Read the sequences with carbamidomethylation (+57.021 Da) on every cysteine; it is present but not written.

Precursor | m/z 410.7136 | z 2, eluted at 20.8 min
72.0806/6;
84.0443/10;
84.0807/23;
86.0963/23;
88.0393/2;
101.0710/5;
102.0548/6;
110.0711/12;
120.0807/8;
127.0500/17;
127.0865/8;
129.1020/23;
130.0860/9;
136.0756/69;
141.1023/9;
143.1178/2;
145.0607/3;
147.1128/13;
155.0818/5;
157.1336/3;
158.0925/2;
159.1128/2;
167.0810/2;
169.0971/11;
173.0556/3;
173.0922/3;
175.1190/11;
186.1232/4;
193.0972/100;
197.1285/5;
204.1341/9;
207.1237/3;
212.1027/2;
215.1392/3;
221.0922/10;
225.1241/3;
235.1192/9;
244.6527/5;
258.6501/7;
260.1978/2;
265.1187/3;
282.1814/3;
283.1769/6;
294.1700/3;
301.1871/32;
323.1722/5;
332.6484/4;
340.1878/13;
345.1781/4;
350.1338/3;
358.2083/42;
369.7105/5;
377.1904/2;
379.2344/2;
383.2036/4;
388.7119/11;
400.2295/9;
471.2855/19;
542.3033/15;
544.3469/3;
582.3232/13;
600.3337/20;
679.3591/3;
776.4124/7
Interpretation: GYELGPGK
Confidence in the match: 99%
Competing matches: none close
Modified residues: none
Precursor mass error: -0.0 ppm
Share of listed intensity explained: 63%
From protein: Malonyl-CoA:ACP transacylase (MAT) domain-containing protein (KIW84_054376, A0A9D4WU58)
Protein positions: 355-362
Species: Pisum sativum
Residues the ladder does not order: G1-Y2
Annotation:
72.0806/6 "n/a";
84.0443/10 "immonium E-H2O";
84.0807/23 "immonium K-NH3";
86.0963/23 "immonium L/I";
88.0393/2 "n/a";
101.0710/5 "n/a";
102.0548/6 "immonium E";
110.0711/12 "n/a";
120.0807/8 "n/a";
127.0500/17 "n/a";
127.0865/8 "int GP-CO";
129.1020/23 "y1-H2O+";
130.0860/9 "y1-NH3+";
136.0756/69 "immonium Y";
141.1023/9 "n/a";
143.1178/2 "n/a";
145.0607/3 "n/a";
147.1128/13 "y1+";
155.0818/5 "int GP";
157.1336/3 "n/a";
158.0925/2 "n/a";
159.1128/2 "n/a";
167.0810/2 "n/a";
169.0971/11 "n/a";
173.0556/3 "n/a";
173.0922/3 "n/a";
175.1190/11 "n/a";
186.1232/4 "y2-H2O+";
193.0972/100 "a2+";
197.1285/5 "n/a";
204.1341/9 "y2+";
207.1237/3 "n/a";
212.1027/2 "int GPG";
215.1392/3 "n/a";
221.0922/10 "b2+";
225.1241/3 "n/a";
235.1192/9 "n/a";
244.6527/5 "n/a";
258.6501/7 "n/a";
260.1978/2 "n/a";
265.1187/3 "n/a";
282.1814/3 "n/a";
283.1769/6 "y3-H2O+";
294.1700/3 "n/a";
301.1871/32 "y3+";
323.1722/5 "n/a";
332.6484/4 "n/a";
340.1878/13 "n/a";
345.1781/4 "n/a";
350.1338/3 "b3+";
358.2083/42 "y4+";
369.7105/5 "n/a";
377.1904/2 "n/a";
379.2344/2 "n/a";
383.2036/4 "n/a";
388.7119/11 "n/a";
400.2295/9 "n/a";
471.2855/19 "n/a";
542.3033/15 "n/a";
544.3469/3 "n/a";
582.3232/13 "y6-H2O+";
600.3337/20 "y6+";
679.3591/3 "n/a";
776.4124/7 "n/a"
Likely also present: GDPAIPHAAPQR/3 at m/z 410.55, with 173.06 = b2+, 175.12 = y1+, 400.23 = y3+, 542.30 = y5+, 679.36 = y6+, 776.41 = y7+

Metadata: This one is from Lathyrus oleraceus. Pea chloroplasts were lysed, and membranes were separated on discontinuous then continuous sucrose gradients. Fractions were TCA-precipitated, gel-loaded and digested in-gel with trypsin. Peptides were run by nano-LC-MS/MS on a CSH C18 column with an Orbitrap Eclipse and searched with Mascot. Sample conditions: material: chloroplast membrane fraction; extract: sucrose gradient membrane fraction, in-gel tryptic digest. Protease used: trypsin. Data acquired on Orbitrap Eclipse.